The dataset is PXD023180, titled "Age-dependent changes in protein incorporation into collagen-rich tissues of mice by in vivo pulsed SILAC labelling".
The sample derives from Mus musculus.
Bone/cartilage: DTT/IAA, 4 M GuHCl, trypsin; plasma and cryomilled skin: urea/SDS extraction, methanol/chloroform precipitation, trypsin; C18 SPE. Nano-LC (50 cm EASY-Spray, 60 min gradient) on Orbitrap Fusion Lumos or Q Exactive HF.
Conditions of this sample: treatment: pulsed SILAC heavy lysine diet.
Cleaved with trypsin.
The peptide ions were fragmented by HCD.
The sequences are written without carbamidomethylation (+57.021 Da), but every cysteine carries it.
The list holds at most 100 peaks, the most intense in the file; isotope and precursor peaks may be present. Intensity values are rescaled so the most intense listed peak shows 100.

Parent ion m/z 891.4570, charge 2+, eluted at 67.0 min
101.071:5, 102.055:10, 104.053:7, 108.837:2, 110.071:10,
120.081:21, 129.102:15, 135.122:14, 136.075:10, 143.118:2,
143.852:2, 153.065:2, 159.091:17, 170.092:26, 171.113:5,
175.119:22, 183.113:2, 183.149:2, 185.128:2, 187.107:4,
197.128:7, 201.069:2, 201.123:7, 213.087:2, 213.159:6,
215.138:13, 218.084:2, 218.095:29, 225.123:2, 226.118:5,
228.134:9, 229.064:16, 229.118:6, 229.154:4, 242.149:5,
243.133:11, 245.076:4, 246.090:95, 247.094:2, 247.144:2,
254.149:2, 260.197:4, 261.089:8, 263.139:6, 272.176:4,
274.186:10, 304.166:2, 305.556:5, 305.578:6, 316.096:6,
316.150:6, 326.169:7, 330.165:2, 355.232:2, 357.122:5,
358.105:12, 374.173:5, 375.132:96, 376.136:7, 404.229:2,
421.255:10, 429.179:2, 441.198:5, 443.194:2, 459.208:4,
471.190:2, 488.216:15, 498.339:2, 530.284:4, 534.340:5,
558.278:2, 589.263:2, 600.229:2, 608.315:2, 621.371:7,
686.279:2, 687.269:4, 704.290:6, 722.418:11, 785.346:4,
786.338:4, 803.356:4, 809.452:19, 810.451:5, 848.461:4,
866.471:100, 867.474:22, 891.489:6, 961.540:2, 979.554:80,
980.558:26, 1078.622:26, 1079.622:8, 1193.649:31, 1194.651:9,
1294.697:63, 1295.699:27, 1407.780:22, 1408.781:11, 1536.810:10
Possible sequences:
* NMEITDVLGSTSLFVR (0.99)
Molecular formula: C77H128N20O26S; Calculated mass: 1780.9029 Da; Error: -2.0 ppm; Matched intensity: 81%; Cleavages seen: 14 of 15; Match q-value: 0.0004; Protein: Titin (Ttn, A2ASS6); Protein positions: 29793-29808; Organism: Mus musculus; Observed mass: 1780.899 Da; Residues whose order the peaks leave open: N1-M2
Ions assigned: immonium E = 102.055, immonium M = 104.053, immonium F = 120.081, LG-CO internal = 143.118, LG internal = 171.113, y1 = 175.119, SL-H2O internal = 183.113, IT-H2O internal = 197.128, SL internal = 201.123, VL internal = 213.159, IT internal = 215.138, a2 = 218.095, EI-H2O internal = 225.123, b2-NH3 = 229.064, EI internal = 243.133, b2 = 246.090, b2 iso1 = 247.094, FV internal = 247.144, ME internal = 261.089, y2 = 274.186, TDV internal = 316.150, ITD internal = 330.165, b3-H2O = 357.122, b3-NH3 = 358.105, MEI internal = 374.173, b3 = 375.132, b3 iso1 = 376.136, y3-NH3 = 404.229, y3 = 421.255, EITD internal = 459.208, b4-NH3 = 471.190, b4 = 488.216, y4 = 534.340, b5 = 589.263, y5 = 621.371, b6-H2O = 686.279, b6-NH3 = 687.269, b6 = 704.290, y6 = 722.418, b7-H2O = 785.346, b7-NH3 = 786.338, b7 = 803.356, y7 = 809.452, y7 iso1 = 810.451, y8-H2O = 848.461, y8 = 866.471, y8 iso1 = 867.474, y9-H2O = 961.540, y9 = 979.554, y9 iso1 = 980.558, y10 = 1078.622, y10 iso1 = 1079.622, y11 = 1193.649, y11 iso1 = 1194.651, y12 = 1294.697, y12 iso1 = 1295.699, y13 = 1407.780, y13 iso1 = 1408.781, y14 = 1536.810